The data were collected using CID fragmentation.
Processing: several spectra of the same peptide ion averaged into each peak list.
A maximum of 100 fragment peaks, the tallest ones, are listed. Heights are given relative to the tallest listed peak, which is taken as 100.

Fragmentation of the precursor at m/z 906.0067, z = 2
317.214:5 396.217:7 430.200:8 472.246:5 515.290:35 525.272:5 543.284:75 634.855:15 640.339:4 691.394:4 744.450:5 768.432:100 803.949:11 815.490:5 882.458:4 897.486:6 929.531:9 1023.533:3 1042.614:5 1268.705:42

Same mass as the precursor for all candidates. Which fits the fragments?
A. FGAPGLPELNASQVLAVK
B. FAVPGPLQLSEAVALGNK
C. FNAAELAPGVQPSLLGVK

A

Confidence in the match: high, 99%
Fragment ions: 317.21 y(3) | 430.20 b(5) | 515.29 a(6) | 525.27 b(6)-H2O | 543.28 b(6) | 634.86 y(12)^2 | 640.34 b(7) | 691.39 y(13)^2 | 744.45 y(7) | 768.43 y(15)^2 | 803.95 y(16)^2 | 815.49 y(8) | 882.46 b(9) | 897.49 p-NH3^2 | 929.53 y(9) | 1042.61 y(10) | 1268.71 y(12)